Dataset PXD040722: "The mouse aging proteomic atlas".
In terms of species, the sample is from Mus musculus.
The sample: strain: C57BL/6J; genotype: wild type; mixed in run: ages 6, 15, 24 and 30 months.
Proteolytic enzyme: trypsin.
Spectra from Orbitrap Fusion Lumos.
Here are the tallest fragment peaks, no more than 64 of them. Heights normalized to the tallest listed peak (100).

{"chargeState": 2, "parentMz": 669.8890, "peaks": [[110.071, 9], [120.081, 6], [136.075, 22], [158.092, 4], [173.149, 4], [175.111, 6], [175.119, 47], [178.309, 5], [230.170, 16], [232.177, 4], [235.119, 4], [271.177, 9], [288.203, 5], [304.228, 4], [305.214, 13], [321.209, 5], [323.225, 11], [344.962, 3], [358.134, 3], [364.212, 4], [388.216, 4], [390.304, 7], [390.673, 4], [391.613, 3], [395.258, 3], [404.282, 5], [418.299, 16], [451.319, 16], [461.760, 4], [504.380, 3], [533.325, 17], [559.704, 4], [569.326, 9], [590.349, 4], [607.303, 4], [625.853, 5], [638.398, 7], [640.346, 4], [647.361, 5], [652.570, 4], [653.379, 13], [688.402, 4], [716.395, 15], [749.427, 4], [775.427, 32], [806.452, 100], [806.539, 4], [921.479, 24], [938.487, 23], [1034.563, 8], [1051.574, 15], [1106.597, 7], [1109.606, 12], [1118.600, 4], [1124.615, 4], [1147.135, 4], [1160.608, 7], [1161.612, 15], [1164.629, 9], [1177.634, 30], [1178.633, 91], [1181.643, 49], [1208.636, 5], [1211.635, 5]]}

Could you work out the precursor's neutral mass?
It comes to 1337.763 Da, via (m/z − 1.00728) × 2.

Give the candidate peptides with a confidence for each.
[+304.2071]-IDGGQYILR
Match confidence: 99%

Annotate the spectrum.
175.119 y1; 288.203 y2; 749.427 y6; 806.452 y7; 921.479 y8; 418.299 b1; 533.325 b2; 590.349 b3; 775.427 b5; 938.487 b6; 1051.574 b7; 158.092 y1-NH3; 271.177 y2-NH3; 390.304 a1; 358.134 internal DGGQ; 136.075 Imm-Y; 305.214 tag ion